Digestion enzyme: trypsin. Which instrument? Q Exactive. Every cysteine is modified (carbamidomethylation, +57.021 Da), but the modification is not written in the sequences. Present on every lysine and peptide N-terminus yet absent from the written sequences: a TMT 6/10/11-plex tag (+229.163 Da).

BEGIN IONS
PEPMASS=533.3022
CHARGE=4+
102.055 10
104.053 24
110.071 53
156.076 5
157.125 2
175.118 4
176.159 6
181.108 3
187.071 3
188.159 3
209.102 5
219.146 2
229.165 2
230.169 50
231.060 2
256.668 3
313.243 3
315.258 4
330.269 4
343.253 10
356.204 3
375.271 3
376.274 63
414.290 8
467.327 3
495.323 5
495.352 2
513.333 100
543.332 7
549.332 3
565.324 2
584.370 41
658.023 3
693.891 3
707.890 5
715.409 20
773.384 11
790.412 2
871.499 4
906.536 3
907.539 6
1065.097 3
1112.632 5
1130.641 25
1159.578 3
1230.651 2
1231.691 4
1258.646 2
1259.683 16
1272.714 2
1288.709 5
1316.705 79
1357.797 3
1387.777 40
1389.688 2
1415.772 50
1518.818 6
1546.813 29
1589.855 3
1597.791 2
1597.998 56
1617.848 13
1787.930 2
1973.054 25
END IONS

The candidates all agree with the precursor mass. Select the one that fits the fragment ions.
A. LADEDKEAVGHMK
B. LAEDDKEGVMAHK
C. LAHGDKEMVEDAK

Choose B, LAEDDKEGVMAHK.

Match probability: 0.99
Assignments: 376.274 y_1 +K | 513.333 y_2 +H | 584.370 y_3 +A | 715.409 y_4 +M | 871.499 y_6 +GV | 1357.797 y_8 +KE | 1787.930 y_12 | 343.253 b_1 +L | 414.290 b_2 +A | 543.332 b_3 +E | 773.384 b_5 +DD | 1130.641 b_6 +K | 1259.683 b_7 +E | 1316.705 b_8 +G | 1415.772 b_9 +V | 1546.813 b_10 +M | 1617.848 b_11 +A | 495.323 y_2-H2O | 1112.632 b_6-H2O | 315.258 a_1 | 1231.691 a_7 | 1288.709 a_8 | 1387.777 a_9 | 1518.818 a_10 | 1589.855 a_11 | 181.108 internal-AH-CO | 187.071 internal-EG | 209.102 internal-AH | 231.060 internal-DD | 102.055 E immonium | 104.053 M immonium | 110.071 H immonium | 230.169 whole tag